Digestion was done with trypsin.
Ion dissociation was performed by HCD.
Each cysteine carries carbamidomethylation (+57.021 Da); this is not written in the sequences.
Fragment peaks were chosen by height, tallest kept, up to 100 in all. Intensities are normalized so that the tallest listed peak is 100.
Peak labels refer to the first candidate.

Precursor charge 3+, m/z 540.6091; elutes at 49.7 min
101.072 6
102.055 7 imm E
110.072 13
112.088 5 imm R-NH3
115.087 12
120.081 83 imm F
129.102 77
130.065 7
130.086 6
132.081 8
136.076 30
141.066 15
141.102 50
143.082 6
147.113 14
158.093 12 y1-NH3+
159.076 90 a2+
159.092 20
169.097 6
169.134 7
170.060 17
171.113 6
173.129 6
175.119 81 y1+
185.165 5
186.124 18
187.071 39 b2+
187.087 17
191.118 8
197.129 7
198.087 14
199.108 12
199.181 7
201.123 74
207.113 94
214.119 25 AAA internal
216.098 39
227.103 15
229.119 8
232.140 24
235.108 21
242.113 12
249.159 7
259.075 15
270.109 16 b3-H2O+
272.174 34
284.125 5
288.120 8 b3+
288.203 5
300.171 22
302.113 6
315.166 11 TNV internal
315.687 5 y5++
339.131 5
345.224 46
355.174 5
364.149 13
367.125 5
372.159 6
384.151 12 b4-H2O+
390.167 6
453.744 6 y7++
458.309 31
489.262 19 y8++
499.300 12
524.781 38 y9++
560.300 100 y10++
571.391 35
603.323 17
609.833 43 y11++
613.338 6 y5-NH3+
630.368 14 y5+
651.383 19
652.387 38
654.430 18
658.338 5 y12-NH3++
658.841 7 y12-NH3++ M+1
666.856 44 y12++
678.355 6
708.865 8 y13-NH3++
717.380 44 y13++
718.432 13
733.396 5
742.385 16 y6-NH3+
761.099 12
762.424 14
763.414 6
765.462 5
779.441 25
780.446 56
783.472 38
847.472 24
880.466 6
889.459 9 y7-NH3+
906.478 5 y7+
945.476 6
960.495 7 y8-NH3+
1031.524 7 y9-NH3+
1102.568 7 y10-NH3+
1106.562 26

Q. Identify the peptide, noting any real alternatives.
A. DATNVAAAFEEAVRR
Confidence in the match: secure
Next best: none

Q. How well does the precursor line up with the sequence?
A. From the calculated m/z, 540.6094, an error of -0.5 ppm follows.